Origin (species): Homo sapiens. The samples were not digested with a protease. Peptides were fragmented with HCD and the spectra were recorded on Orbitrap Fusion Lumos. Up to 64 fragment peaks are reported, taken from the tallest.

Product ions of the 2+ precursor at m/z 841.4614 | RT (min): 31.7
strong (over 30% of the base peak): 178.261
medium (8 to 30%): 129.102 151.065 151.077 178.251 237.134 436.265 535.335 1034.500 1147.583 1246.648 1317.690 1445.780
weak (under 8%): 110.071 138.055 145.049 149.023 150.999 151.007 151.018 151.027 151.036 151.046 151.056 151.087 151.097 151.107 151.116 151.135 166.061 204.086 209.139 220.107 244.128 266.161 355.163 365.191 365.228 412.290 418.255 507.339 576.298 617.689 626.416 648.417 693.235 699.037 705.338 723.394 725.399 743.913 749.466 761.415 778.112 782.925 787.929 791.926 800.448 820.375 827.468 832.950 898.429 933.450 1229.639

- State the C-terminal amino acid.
  Alanine [A].

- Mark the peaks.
  576.298	y6
705.338	y7 +E
820.375	y8 +D
933.450	y9 +I
1034.500	y10 +T
1147.583	y11 +L
1246.648	y12 +V
1317.690	y13 +A
1445.780	y14 +K
723.394	y14++
791.926	y15++ +H
237.134	b2 +VH
365.228	b3 +K
436.265	b4 +A
535.335	b5 +V
648.417	b6 +L
749.466	b7 +T
761.415	b14++
782.925	y15-H2O++
418.255	b4-H2O
787.929	b15-H2O++
209.139	a2
507.339	a5
832.950	prec-NH3++
266.161	HK internal
412.290	KAVL internal
110.071	imm(H)

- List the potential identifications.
  - VHKAVLTIDEKGTEAA, secure, 99%

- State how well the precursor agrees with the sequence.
  Computed m/z 841.4596, giving +2.1 ppm error.

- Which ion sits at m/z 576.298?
  Ion: y6. m/z: 576.298. Corresponds to the last 6 residues (KGTEAA), charge 1+.

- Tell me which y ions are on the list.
  y6, y7, y8, y9, y10, y11, y12, y13, y14 and y15.